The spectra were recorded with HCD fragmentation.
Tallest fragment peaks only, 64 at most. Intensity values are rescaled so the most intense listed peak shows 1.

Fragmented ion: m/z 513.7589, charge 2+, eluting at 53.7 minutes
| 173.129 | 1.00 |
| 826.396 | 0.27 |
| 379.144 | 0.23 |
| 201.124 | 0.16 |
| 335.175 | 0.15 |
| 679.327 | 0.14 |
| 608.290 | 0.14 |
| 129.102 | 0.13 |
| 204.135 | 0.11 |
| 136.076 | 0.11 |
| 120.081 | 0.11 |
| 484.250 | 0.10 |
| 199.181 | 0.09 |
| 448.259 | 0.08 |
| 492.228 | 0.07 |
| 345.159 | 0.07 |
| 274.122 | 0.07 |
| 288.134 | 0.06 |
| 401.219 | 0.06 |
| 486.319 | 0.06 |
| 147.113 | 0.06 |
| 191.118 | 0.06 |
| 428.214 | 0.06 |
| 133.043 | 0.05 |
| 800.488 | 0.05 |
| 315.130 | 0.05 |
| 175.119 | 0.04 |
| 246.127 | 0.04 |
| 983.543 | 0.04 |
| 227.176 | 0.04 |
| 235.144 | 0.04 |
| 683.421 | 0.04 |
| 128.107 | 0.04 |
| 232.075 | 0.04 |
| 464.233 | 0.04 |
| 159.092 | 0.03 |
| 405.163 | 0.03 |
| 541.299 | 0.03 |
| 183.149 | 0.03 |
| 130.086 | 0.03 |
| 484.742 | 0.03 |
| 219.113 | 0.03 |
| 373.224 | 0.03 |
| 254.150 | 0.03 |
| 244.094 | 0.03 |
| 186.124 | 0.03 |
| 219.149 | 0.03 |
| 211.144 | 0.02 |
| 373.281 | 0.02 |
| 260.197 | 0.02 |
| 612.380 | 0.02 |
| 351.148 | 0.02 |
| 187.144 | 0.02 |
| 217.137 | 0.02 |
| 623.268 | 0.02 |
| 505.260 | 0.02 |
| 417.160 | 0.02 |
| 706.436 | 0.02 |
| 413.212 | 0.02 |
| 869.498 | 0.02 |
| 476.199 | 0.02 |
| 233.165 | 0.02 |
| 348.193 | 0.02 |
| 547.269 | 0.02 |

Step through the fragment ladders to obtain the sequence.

Since the precursor at m/z 513.7589 has charge 2+, its neutral mass is 1025.503 Da.

The y series goes from the C-terminus, and its starting value is water plus a proton (19.018):
y1 147.113: +128.095 = K
y2 204.135: +57.022 = G
y3 335.175: +131.040 = M
y4 448.259: +113.084 = L/I
y5 608.290: +160.031 = C(+57.02)
y6 679.327: +71.037 = A
y7 826.396: +147.069 = F
From the final y ion to the whole peptide (MH+): 200.11 = a gap that fits L/I + S, or T + V (order open)

The b ladder begins at 1.007 (a proton) and is read from the N-terminus:
b2 201.124: +200.117 = a gap that fits L/I + S, or T + V (order open)
b3 348.193: +147.069 = F

From these steps alone: <200.117>FAC(cam)LMGK. Mass does not tell L from I, so L stands for either.

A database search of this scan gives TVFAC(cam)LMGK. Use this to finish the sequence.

TV accounts for the 200.117 gap (calc. 200.116).
The whole peptide comes to 1025.504 Da, against 1025.503 measured.

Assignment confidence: almost certain
Identified fragments:
173.129: a2
826.396: y7
379.144: internal-FAC(cam)
201.124: b2
335.175: y3
679.327: y6
608.290: y5
129.102: y1-18
204.135: y2
120.081: immonium F
448.259: y4
492.228: internal-FAC(cam)L
345.159: internal-AC(cam)L
274.122: internal-C(cam)L
401.219: b4-18
147.113: y1
191.118: internal-FA-28
133.043: immonium C(cam)
246.127: internal-C(cam)L-28
232.075: internal-AC(cam)
405.163: internal-C(cam)LM
130.086: y1-17
219.113: internal-FA
186.124: y2-18
476.199: internal-AC(cam)LM
348.193: b3